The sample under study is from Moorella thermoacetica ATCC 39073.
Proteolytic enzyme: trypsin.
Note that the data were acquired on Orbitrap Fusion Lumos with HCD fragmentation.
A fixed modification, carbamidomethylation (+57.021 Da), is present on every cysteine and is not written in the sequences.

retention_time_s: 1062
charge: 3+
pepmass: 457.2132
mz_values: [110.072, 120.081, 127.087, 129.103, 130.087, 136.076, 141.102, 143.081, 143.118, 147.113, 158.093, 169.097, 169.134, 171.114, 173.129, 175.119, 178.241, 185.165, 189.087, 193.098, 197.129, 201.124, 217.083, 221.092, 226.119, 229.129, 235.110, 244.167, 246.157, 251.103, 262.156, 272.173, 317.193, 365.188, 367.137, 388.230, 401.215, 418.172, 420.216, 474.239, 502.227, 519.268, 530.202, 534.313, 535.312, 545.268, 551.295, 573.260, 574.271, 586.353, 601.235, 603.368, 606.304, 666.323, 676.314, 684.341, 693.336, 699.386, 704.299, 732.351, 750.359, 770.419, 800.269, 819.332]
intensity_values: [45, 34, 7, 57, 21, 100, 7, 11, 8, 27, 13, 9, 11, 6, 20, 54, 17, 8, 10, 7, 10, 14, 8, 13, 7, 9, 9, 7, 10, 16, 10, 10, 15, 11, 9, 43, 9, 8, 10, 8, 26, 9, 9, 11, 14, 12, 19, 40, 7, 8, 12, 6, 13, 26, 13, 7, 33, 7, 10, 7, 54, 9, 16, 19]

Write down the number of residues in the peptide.
12 residues.

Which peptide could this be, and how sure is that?
SREEAMDYAAAR - 90%

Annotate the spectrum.
136.076: immonium Y, 175.119: y1+, 388.230: y4+, 573.260: b5+, 666.323: y6+, 502.227: b4+, 819.332: b7+, 551.295: y5+, 317.193: y3+, 158.093: y1-NH3+, 676.314: a6+, 545.268: a5+, 246.157: y2+, 704.299: b6+, 229.129: y2-NH3+
Likely interfering peptide: YGSSVNMR, charge 2, m/z 457.21; its peaks: 221.092: b2+, 519.268: y4+, 606.304: y5+, 693.336: y6+, 750.359: y7+